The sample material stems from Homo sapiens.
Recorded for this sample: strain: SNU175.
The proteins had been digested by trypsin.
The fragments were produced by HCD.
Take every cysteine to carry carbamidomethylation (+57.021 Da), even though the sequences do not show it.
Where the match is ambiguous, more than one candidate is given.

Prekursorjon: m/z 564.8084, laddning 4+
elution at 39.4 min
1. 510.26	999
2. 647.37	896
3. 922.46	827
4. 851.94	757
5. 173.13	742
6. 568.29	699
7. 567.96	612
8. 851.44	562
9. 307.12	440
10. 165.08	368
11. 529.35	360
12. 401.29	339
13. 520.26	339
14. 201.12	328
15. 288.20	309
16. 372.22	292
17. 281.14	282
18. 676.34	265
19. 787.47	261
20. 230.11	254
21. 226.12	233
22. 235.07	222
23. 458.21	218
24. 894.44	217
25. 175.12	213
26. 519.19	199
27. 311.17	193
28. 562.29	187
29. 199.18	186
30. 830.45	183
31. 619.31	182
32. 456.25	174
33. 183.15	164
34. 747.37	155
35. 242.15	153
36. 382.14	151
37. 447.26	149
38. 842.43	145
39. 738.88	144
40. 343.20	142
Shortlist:
- VTQLLPQN[Deamidated]VHSHNSISKPQK (prob. 0.45)
- VTQLLPQNVHSHN[Deamidated]SISKPQK (prob. 0.40)
- none of these (prob. 0.15)
Same sequence; the site is what is uncertain.
Annotation under the best match:
* 173.13 = a2
* 201.12 = b2
* 242.15 = y4-NH3^2
* 311.17 = b3-H2O
* 343.20 = int TQL
* 372.22 = y3
* 567.96 = y15^3
* 568.29 = y15^3 iso1
* 738.88 = y13^2
* 787.47 = y7
* 842.43 = y15-H2O^2
* 851.44 = y15^2
* 851.94 = y15^2 iso1